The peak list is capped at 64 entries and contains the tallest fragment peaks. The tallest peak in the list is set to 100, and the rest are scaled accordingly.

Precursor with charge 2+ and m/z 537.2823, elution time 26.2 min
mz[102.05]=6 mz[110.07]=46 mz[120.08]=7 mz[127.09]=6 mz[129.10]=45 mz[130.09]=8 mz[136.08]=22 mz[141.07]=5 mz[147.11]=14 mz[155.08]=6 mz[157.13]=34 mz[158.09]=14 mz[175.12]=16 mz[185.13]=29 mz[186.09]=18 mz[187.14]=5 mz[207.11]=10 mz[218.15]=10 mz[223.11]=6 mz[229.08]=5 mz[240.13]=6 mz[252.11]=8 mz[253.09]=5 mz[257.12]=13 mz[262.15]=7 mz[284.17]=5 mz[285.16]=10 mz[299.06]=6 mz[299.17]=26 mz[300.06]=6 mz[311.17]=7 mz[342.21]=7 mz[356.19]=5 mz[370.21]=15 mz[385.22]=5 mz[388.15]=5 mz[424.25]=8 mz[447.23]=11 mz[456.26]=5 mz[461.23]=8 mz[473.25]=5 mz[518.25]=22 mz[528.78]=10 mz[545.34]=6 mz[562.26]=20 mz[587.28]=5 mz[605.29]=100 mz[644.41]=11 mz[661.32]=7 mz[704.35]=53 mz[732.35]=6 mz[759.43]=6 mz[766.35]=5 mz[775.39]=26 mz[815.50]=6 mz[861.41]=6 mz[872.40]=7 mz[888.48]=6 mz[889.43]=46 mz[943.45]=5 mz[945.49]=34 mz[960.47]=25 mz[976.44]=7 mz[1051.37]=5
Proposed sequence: IANAVSGGGEAK
Conf.: very high
Other contenders: none close
Calculated monoisotopic mass: 1072.5513 Da
Matched intensity: 61%
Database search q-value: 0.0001
Source protein: Uncharacterized protein (VC_A0582, Q9KM07)
Protein positions: 35-46
Organism: Vibrio cholerae
Order not fixed by the main ion series: G8-E10
Matched peaks: 147.11 y1; 218.15 y2; 461.23 y5; 518.25 y6; 605.29 y7; 704.35 y8; 775.39 y9; 889.43 y10; 960.47 y11; 185.13 b2; 299.17 b3; 370.21 b4; 129.10 y1-H2O; 130.09 y1-NH3; 587.28 y7-H2O; 872.40 y10-NH3; 943.45 y11-NH3; 157.13 a2; 342.21 a4; 158.09 int. AN-CO; 186.09 int. AN; 257.12 int. ANA; 285.16 int. NAV; 356.19 int. ANAV; 102.05 imm. E

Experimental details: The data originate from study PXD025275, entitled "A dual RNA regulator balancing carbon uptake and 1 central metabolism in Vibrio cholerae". Source species: Vibrio cholerae O1 biovar El Tor str. N16961. Experimental condition: material: cell lysate immunoprecipitate; genotype: wild type with SPA-tagged vcdP over-expression plasmid; treatment: anti-FLAG pull-down; medium: LB; time: mid-log phase. Proteins were subjected to digestion with trypsin. The measurements used Q Exactive Plus as the mass spectrometer and HCD for fragmentation.